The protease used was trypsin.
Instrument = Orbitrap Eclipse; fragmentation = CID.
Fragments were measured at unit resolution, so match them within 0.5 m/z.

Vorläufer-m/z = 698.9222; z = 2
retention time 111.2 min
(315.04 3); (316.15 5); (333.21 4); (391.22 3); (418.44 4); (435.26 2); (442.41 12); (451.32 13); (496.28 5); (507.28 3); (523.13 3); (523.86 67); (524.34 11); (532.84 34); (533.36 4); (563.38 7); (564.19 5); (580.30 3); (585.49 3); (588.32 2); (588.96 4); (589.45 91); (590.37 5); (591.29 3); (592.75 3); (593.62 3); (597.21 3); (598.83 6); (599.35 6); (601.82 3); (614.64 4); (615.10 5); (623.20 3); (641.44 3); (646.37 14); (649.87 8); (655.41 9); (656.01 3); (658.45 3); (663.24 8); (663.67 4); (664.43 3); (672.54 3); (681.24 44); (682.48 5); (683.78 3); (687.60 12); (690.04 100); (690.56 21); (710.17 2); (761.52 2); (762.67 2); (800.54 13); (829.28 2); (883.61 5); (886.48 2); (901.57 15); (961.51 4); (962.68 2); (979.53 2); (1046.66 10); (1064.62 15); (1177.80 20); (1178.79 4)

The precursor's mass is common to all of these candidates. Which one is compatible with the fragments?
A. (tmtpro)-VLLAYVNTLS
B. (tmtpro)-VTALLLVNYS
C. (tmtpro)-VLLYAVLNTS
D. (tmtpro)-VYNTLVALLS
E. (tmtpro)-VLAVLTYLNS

Candidate E: (tmtpro)-VLAVLTYLNS.

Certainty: confident, 98%
Interpreted peaks: y3-NH3 (316.15), y3 (333.21), y4 (496.28), y5-NH3 (580.30), b3 (588.32), y5 (597.21), b4 (687.60), precursor-H2O++ (690.04), b5 (800.54), b6-H2O (883.61), b6 (901.57), b7-H2O (1046.66), b7 (1064.62), b8 (1177.80), b8 13C (1178.79)